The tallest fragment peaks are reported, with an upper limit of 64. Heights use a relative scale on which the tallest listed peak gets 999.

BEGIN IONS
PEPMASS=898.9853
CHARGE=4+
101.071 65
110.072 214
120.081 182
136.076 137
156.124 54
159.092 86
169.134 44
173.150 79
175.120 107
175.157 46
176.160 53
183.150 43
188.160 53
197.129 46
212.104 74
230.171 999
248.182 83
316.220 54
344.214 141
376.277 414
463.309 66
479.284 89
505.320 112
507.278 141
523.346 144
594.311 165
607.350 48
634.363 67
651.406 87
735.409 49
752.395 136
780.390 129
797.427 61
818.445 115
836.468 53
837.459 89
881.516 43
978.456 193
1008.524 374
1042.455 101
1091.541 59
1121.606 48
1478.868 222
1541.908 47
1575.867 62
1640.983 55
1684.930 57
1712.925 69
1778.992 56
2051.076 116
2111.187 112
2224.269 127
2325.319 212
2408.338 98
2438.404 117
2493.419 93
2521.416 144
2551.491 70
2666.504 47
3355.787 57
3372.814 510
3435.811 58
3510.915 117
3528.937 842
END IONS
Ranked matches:
- (tmt)-NYSWM(ox)DIITIC(cam)K(tmt)DK(tmt)LPNYEEK(tmt) (prob. 99%)
Modifications: a TMT 6/10/11-plex tag on the N-terminus, oxidation on M5, carbamidomethylation on C11, a TMT 6/10/11-plex tag on K12, a TMT 6/10/11-plex tag on K14 and a TMT 6/10/11-plex tag on K21; Molecular formula: C151[13C]16H262N32[15N]4O46S2; Theoretical neutral mass: 3591.9129 Da; Precursor mass error: -0.2 ppm; Bonds covered: 17 of 20; Organism: Homo sapiens; Precursor neutral mass: 3591.912 Da
What each peak is:
mz,ion
136.076,imm(Y)
159.092,imm(W)
230.171,whole tag
316.220,a1
344.214,b1
376.277,y1
479.284,a2
505.320,y2
507.278,b2
594.311,b3
634.363,y3
752.395,a4
780.390,b4
797.427,y4
978.456,b6-CH4SO
1008.524,y6
1042.455,b6
1091.541,b7-CH4SO
1121.606,y7
1478.868,y8
2051.076,b13-CH4SO
2111.187,y11
2224.269,y12
2325.319,y13
2408.338,b14-CH4SO
2438.404,y14
2521.416,b15-CH4SO
2551.491,y15
2666.504,y16

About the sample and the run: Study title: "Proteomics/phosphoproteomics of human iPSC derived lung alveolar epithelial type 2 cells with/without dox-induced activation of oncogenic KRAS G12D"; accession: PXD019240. Source species: Homo sapiens. Recorded for this sample: strain: iPSC line with NKX2-1 GFP and SFTPC tdTomato reporters; material: iPSC-derived alveolar epithelial type 2 cells; genotype: doxycycline-inducible KRAS G12D in AAVS1; extract: whole proteome; tmt mix: doxycycline vs vehicle. Proteolysis: trypsin. Data acquired on Q Exactive HF-X. Fragment m/z values are singly charged equivalents where a charge could be assigned, and as recorded otherwise.